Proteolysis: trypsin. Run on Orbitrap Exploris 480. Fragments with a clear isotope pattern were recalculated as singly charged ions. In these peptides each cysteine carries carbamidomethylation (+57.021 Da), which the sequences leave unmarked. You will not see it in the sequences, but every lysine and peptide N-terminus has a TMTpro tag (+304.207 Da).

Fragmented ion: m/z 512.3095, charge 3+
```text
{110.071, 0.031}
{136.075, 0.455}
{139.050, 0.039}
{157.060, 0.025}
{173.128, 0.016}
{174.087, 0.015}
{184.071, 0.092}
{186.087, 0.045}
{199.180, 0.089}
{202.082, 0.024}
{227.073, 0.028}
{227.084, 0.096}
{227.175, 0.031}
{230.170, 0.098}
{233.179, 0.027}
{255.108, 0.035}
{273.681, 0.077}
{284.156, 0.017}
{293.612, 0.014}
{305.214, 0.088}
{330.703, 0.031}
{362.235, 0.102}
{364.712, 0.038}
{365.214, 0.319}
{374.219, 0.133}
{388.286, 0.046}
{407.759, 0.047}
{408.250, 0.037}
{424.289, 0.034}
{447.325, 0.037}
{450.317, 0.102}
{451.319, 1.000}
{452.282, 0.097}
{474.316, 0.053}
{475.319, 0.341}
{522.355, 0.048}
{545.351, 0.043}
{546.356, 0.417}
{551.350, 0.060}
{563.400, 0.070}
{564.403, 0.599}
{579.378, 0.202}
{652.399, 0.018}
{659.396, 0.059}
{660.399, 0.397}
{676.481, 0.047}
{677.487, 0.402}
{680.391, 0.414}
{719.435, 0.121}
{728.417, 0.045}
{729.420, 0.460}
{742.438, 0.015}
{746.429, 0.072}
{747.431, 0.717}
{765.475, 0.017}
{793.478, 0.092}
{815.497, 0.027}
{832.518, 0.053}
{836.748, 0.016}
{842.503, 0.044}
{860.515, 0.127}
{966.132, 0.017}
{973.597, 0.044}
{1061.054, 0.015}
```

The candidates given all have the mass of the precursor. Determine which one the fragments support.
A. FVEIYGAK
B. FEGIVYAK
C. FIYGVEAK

A

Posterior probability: 99%
Annotated peaks: 451.319 = y1 | 522.355 = y2 | 579.378 = y3 | 742.438 = y4 | 452.282 = b1 | 551.350 = b2 | 680.391 = b3 | 793.478 = b4 | 424.289 = a1 | 652.399 = a3 | 765.475 = a4 | 136.075 = immonium Y | 305.214 = whole tag